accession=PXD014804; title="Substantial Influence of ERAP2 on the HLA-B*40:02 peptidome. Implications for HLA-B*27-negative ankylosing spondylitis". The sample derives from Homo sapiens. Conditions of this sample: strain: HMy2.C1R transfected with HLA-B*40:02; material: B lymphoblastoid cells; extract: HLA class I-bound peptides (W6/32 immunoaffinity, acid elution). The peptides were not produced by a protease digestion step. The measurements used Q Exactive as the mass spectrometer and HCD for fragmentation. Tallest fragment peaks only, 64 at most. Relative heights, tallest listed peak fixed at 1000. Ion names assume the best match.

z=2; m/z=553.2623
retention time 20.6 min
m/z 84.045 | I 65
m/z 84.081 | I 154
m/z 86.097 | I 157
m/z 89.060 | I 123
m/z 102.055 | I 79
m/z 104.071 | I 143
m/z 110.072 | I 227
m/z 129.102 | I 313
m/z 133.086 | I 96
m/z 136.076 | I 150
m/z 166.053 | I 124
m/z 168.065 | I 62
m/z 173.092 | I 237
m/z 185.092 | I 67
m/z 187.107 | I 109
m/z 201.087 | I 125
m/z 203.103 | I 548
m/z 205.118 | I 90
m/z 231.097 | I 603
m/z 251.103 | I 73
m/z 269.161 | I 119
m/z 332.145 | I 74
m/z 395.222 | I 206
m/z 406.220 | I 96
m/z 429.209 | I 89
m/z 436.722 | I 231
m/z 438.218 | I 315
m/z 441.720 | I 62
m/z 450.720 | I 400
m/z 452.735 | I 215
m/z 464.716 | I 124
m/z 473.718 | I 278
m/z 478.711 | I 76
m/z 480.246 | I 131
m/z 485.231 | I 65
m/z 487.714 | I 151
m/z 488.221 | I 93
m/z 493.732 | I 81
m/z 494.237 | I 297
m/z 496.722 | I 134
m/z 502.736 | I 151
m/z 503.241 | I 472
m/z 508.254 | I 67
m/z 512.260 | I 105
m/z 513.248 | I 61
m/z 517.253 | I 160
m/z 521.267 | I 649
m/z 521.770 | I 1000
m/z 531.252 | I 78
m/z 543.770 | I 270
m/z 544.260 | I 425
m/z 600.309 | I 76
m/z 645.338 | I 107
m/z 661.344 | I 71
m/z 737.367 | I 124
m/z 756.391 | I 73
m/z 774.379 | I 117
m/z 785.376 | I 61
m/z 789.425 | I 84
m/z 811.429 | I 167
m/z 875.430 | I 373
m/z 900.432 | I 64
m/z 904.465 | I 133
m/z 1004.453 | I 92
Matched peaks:
- imm E-H2O, 84.045
- imm K-NH3, 84.081
- imm L/I, 86.097
- imm E, 102.055
- imm H, 110.072
- a2, 203.103
- b2, 231.097
- y2, 269.161
- b3, 332.145
- y7-CH4SO^2+, 406.220
- y7-H2O^2+, 429.209
- y7^2+, 438.218
- b8-H2O^2+, 478.711
- b8^2+, 487.714
- y8-H2O^2+, 493.732
- y8^2+, 502.736
- precursor-CH4SO^2+, 521.267
- precursor-H2O^2+, 544.260
- y5, 645.338
- y6, 774.379
- y7-CH4SO, 811.429
- y7, 875.430
Ranked matches:
- TETEKM[+15.9949]THL	almost certain, 99%
Modifications: oxidation on M6 | Elemental formula: C45H76N12O18S | Monoisotopic mass: 1104.5121 Da | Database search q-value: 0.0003 | Protein match: Proteasome activator complex subunit 4 (PSME4, Q14997) | Position in protein: 570-578 | Protein's organism: Homo sapiens
Likely interfering peptide: AEDKRHYSV, 2+, precursor 552.78. Ions: b2 201.087, y2 205.118, b5 600.309, y5 661.344, b6 737.367, b7 900.432, y7 904.465